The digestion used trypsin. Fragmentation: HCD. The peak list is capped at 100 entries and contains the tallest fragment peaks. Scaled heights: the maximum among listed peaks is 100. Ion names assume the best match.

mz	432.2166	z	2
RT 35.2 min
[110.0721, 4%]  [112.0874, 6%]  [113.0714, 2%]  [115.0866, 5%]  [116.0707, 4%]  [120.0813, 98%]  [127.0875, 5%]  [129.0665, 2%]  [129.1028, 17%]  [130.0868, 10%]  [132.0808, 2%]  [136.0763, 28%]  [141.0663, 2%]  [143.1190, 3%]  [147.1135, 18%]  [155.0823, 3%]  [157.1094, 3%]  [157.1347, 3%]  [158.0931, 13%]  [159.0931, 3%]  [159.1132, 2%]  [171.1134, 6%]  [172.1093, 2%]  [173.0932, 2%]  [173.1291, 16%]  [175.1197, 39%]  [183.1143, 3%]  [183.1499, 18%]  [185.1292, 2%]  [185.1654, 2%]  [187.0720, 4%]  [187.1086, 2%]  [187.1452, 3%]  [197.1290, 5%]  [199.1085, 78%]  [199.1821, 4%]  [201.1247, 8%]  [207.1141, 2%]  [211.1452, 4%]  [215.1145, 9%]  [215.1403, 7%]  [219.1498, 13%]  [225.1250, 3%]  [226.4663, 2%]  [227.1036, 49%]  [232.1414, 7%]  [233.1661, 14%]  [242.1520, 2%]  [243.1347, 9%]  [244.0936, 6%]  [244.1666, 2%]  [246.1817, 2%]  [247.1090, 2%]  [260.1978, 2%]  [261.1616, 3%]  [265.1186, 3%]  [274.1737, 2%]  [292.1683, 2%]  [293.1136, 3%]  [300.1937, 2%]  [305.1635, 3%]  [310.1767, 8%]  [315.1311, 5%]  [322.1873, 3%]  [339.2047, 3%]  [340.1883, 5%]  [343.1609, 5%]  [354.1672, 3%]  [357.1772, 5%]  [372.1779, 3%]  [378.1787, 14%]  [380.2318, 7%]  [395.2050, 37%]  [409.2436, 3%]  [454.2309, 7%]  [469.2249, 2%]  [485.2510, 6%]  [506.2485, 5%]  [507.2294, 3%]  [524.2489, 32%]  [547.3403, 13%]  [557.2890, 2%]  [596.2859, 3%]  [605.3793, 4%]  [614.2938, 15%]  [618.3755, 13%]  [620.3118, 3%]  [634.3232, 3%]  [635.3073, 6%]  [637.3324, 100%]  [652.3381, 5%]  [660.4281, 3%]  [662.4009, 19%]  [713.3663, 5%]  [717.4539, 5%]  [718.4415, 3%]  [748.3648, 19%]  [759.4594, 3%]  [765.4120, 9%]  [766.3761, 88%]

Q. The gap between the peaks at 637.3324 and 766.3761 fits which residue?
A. Observed 129.0437, residue mass 129.0426, matched to glutamate (E).

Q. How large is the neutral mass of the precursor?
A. Neutral mass: 862.419 Da; formula: (m/z − 1.00728) × 2.

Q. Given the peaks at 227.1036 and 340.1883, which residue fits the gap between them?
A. The residue mass of leucine or isoleucine (L/I) is 113.0841, which matches the gap of 113.0847.

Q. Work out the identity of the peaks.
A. {"175.1197": "y1", "232.1414": "y2", "395.2050": "y3", "524.2489": "y4", "637.3324": "y5", "766.3761": "y6", "227.1036": "b2", "340.1883": "b3", "157.1094": "y1-H2O", "158.0931": "y1-NH3", "215.1145": "y2-NH3", "378.1787": "y3-NH3", "620.3118": "y5-NH3", "748.3648": "y6-H2O", "199.1085": "a2", "215.1403": "internal EL-CO", "225.1250": "internal EL-H2O", "243.1347": "internal EL", "265.1186": "internal EY-CO", "293.1136": "internal EY", "354.1672": "internal ELE-H2O", "372.1779": "internal ELE", "112.0874": "imm. R-NH3", "136.0763": "imm. Y"}

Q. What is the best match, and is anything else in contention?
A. {"PELEYGR": "99%"}

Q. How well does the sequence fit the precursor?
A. The computed m/z is 432.2165; the error is therefore +0.2 ppm.

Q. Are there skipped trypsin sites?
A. There are none.